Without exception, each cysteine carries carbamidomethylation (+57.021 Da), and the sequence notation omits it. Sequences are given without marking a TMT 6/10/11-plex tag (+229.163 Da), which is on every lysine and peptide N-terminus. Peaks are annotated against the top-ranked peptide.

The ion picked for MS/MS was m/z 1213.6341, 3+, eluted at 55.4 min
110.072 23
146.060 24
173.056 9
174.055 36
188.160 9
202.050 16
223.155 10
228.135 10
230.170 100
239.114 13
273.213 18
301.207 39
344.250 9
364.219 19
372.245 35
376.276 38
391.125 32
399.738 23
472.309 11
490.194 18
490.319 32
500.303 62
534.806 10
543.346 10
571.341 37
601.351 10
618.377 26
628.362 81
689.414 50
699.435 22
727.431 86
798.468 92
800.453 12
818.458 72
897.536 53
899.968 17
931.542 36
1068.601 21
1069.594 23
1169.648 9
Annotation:
| m/z | ion |
|---|---|
| 110.072 | Imm-H |
| 173.056 | internal GD |
| 228.135 | internal LN |
| 230.170 | tag ion |
| 239.114 | internal TH |
| 273.213 | a1 |
| 301.207 | b1 |
| 344.250 | a2 |
| 372.245 | b2 |
| 376.276 | y1 |
| 391.125 | internal GDW[+31.9898] |
| 472.309 | a3 |
| 490.194 | internal VGDW[+31.9898] |
| 490.319 | y2 |
| 500.303 | b3 |
| 534.806 | y7^2 |
| 543.346 | a4 |
| 571.341 | b4 |
| 601.351 | y3-NH3 |
| 618.377 | y3 |
| 628.362 | b5 |
| 689.414 | y4 |
| 699.435 | a6 |
| 727.431 | b6 |
| 798.468 | b7 |
| 800.453 | y5-H2O |
| 818.458 | y5 |
| 897.536 | b8 |
| 931.542 | y6 |
| 1068.601 | y7 |
| 1069.594 | b10 |
| 1169.648 | y8 |
Leading candidate: AAQAGVAVGDW[+31.9898]VLNIDGENAGSLTHIEAQNK (0.70); else none of these (0.30)
Observed mass: 3637.880 Da

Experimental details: Taxon: Mus musculus. The sample: strain: C57BL/6 background; material: tibialis anterior muscle; health: mixed: healthy and Duchenne muscular dystrophy models; time: 16 weeks of age; multiplexed genotypes: wild type, mdx, mdx52 (3 mice each); fraction: IEF fraction 28. Proteins were proteolysed with trypsin. Mass spectrometer: Q Exactive. Fragmentation method: HCD.